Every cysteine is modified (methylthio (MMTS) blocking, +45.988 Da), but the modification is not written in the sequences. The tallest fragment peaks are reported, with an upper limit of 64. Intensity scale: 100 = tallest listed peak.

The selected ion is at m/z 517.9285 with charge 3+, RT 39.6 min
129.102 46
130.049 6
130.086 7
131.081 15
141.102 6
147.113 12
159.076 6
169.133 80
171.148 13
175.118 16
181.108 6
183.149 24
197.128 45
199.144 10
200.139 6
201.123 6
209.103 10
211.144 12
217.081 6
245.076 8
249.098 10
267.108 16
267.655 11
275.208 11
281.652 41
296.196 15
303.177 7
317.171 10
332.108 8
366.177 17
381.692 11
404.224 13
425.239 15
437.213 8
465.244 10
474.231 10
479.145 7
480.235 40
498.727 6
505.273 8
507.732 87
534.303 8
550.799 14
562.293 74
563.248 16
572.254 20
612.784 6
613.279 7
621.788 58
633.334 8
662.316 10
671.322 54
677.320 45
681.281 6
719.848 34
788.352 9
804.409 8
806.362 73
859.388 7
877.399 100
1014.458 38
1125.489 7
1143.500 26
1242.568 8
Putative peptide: LPVVEHAEDGTTQR (0.99)
Explained intensity: 86%
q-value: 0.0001
Residues whose order the peaks leave open: none
Fragment matches:
129.102 46 ?
130.049 6 ?
130.086 7 ?
131.081 15 internal GT-CO
141.102 6 ?
147.113 12 ?
159.076 6 internal GT
169.133 80 internal PV-CO
171.148 13 internal VV-CO
175.118 16 y1
181.108 6 internal HA-CO
183.149 24 a2
197.128 45 internal PV
199.144 10 internal VV
200.139 6 ?
201.123 6 ?
209.103 10 internal HA
211.144 12 b2
217.081 6 internal ED-CO
245.076 8 internal ED
249.098 10 internal EH-H2O
267.108 16 internal EH
267.655 11 ?
275.208 11 ?
281.652 41 y5 2+
296.196 15 internal PVV
303.177 7 y2
317.171 10 ?
332.108 8 ?
366.177 17 internal VEH
381.692 11 ?
404.224 13 y3
425.239 15 internal PVVE
437.213 8 internal VEHA
465.244 10 internal VVEH
474.231 10 ?
479.145 7 ?
480.235 40 y13 3+
498.727 6 y9-H2O 2+
505.273 8 y4
507.732 87 y9 2+
534.303 8 ?
550.799 14 ?
562.293 74 y5
563.248 16 y10-H2O 2+
572.254 20 y10 2+
612.784 6 y11-H2O 2+
613.279 7 y11-NH3 2+
621.788 58 y11 2+
633.334 8 internal PVVEHA
662.316 10 y12-H2O 2+
671.322 54 y12 2+
677.320 45 y6
681.281 6 ?
719.848 34 y13 2+
788.352 9 y7-H2O
804.409 8 ?
806.362 73 y7
859.388 7 y8-H2O
877.399 100 y8
1014.458 38 y9
1125.489 7 y10-H2O
1143.500 26 y10
1242.568 8 y11

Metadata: The sample comes from Marchantia polymorpha. Cleaved with trypsin. Instrument used: Orbitrap Exploris 480. Fragmentation used: HCD.